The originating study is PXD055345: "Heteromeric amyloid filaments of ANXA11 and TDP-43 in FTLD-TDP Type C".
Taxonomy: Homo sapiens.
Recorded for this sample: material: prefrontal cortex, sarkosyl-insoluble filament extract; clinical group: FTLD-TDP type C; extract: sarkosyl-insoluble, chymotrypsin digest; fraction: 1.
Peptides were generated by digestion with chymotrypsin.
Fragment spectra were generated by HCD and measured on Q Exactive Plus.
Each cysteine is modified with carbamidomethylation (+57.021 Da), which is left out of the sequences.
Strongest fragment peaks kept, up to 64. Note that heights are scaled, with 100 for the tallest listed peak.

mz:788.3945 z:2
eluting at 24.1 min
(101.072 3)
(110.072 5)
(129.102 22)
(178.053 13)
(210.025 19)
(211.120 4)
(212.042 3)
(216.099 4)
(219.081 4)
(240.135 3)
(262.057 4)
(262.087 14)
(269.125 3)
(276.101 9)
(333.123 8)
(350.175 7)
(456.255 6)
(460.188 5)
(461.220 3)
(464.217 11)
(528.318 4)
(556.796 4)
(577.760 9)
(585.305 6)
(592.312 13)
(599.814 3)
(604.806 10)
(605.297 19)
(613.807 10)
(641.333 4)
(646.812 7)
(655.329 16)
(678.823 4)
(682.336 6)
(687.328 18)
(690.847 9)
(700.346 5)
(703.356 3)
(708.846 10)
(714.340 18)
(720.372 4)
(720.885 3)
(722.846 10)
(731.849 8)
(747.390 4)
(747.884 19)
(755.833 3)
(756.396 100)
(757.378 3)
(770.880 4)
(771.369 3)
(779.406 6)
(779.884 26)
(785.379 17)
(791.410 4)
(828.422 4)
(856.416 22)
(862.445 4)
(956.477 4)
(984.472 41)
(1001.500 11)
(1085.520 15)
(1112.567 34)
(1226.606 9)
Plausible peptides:
1. ARVEEEAAQKNM(ox)AL | 0.99
Modified residues: oxidation on M12; Precursor error: +1.4 ppm; Explained intensity: 65%; Bonds covered: 10 of 13; Species: Homo sapiens; Observed mass: 1574.774 Da; Stretches of unproven order: A1-E4
Peak annotations:
* 101.072 = Imm-Q
* 211.120 = b2-NH3
* 219.081 = internal M(ox)A
* 262.087 = internal NM(ox)
* 333.123 = internal NM(ox)A
* 350.175 = y3
* 456.255 = b4
* 461.220 = internal KNM(ox)A
* 464.217 = y4
* 528.318 = y5-CH4SO
* 556.796 = b10²⁺
* 585.305 = b5
* 592.312 = y5
* 604.806 = b11-H2O²⁺
* 605.297 = b11-NH3²⁺
* 613.807 = b11²⁺
* 678.823 = b12-NH3²⁺
* 687.328 = b12²⁺
* 714.340 = b6
* 720.372 = y6
* 722.846 = b13²⁺
* 756.396 = p-CH4SO²⁺
* 757.378 = a7
* 779.884 = p-NH3²⁺
* 785.379 = b7
* 791.410 = y7
* 828.422 = a8
* 856.416 = b8
* 862.445 = y8
* 956.477 = a9
* 984.472 = b9
* 1112.567 = b10
* 1226.606 = b11